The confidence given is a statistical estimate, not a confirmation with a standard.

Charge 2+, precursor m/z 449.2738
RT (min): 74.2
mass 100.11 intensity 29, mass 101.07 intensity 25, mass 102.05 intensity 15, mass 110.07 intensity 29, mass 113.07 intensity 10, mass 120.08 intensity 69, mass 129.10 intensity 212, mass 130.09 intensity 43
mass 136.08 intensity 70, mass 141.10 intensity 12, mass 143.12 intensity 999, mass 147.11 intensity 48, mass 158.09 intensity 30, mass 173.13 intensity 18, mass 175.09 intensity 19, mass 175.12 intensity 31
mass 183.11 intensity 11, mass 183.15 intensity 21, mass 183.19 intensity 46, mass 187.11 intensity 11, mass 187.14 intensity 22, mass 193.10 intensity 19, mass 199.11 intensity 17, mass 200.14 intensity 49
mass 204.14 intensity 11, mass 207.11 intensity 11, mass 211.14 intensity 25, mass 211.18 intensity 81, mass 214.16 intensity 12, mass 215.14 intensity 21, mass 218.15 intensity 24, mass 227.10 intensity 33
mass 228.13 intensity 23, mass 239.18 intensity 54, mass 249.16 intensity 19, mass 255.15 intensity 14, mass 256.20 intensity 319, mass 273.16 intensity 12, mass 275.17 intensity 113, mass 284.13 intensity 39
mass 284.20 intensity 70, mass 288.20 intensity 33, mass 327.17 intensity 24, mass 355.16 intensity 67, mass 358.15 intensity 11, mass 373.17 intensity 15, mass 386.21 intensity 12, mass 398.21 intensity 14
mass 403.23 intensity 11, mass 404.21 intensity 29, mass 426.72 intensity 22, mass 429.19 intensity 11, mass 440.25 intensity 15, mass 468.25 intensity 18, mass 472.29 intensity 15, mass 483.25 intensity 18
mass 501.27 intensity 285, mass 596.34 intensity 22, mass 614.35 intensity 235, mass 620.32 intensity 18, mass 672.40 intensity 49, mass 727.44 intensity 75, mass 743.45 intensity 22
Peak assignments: y1+ +K at 147.11; y2+ +A at 218.15; y3+ +G at 275.17; y4+ +E at 404.21; y5+ +P at 501.27; y6+ +L at 614.35; y7+ +I at 727.44; b2+ +[Carbamidomethyl]-II at 284.20; y1-H2O+ at 129.10; y1-NH3+ at 130.09; y2-H2O+ at 200.14; y4-H2O+ at 386.21; y5-H2O+ at 483.25; y6-H2O+ at 596.34; a1+ at 143.12; a2+ at 256.20; LP-CO internal at 183.15; PE-CO internal at 199.11; LP internal at 211.14; PE internal at 227.10; PEG internal at 284.13; PEGA internal at 355.16; E immonium at 102.05
Candidates, best first:
- [Carbamidomethyl]-IILPEGAK 0.90
Modifications: carbamidomethylation on the N-terminus; Chemical formula: C41H72N10O12; Matched intensity: 74%; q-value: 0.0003; Protein's organism: Homo sapiens; Measured neutral mass: 896.533 Da; Order not fixed by the main ion series: none

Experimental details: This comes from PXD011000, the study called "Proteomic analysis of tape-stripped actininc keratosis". The sample was sourced from Homo sapiens. Sample details: material: skin stratum corneum (tape strip); clinical group: actinic keratosis lesion. Protein digestion was performed with trypsin. Note that the data were acquired on Q Exactive with HCD fragmentation.